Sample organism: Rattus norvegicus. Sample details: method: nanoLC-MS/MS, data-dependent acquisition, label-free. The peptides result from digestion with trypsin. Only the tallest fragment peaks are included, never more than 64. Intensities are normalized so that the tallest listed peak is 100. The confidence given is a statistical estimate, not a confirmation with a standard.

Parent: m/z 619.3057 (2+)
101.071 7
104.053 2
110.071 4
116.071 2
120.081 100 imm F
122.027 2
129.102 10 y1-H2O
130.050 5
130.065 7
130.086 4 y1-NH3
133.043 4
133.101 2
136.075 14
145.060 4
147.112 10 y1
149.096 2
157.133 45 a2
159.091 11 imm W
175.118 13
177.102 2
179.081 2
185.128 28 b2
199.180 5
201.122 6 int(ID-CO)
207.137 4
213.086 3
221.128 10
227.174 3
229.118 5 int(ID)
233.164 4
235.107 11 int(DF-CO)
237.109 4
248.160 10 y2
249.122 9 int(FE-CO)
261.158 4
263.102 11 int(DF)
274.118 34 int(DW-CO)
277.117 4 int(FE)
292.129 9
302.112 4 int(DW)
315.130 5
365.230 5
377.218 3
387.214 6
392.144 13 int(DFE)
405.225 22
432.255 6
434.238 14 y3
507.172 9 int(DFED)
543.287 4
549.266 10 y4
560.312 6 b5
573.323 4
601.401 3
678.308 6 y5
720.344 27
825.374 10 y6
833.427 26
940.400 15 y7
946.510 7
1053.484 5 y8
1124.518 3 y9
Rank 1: LAIDFEDWTK (0.99)
Mods: none
Calculated monoisotopic mass: 1236.6027 Da
Intensity explained: 62%
Backbone bonds with an ion: 9 of 9
Protein match: Corticosteroid-binding globulin (Serpina6, P31211)
Taxon: Rattus norvegicus
Observed mass: 1236.597 Da
Termini: one end was not made by the enzyme
Order not shown by the fragments: none